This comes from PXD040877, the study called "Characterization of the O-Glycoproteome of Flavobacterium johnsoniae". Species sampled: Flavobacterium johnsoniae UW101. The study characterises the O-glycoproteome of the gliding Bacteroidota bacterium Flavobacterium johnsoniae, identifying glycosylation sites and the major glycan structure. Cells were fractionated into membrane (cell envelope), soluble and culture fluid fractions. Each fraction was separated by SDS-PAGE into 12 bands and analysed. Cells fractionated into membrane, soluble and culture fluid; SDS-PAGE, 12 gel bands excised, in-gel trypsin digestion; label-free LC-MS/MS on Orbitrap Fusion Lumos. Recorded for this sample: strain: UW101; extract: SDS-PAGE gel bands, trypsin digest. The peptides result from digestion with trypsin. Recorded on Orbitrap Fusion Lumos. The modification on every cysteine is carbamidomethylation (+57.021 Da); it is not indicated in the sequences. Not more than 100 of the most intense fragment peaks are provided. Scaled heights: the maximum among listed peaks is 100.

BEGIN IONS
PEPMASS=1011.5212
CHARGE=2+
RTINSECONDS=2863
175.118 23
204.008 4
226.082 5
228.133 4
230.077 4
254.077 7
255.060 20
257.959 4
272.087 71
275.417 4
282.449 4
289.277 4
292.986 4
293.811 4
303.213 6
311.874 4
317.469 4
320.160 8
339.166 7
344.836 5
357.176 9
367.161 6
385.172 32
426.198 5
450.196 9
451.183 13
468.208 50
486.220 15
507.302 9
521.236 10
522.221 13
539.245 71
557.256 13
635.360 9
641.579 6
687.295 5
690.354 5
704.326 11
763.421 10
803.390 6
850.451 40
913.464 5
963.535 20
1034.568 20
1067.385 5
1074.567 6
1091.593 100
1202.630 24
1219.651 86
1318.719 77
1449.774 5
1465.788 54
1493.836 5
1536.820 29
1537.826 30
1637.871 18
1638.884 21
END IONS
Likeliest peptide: [Acetyl]-DNLTAFVQGAISQQGFKR, probability 0.60 or something unlisted, probability 0.40
Observed mass: 2021.028 Da
Fragment matches:
175.12  y1
303.21  y2
507.30  y4
635.36  y5
763.42  y6
850.45  y7
963.54  y8
1034.57  y9
1091.59  y10
1219.65  y11
1318.72  y12
1465.79  y13
1536.82  y14
1637.87  y15
272.09  b2
385.17  b3
486.22  b4
557.26  b5
704.33  b6
803.39  b7
1074.57  y10-NH3
1202.63  y11-NH3
254.08  b2-H2O
255.06  b2-NH3
367.16  b3-H2O
468.21  b4-H2O
539.25  b5-H2O
687.30  b6-NH3
357.18  a3
228.13  NL internal
320.16  TAF internal
1537.83  y14 isotope
1638.88  y15 isotope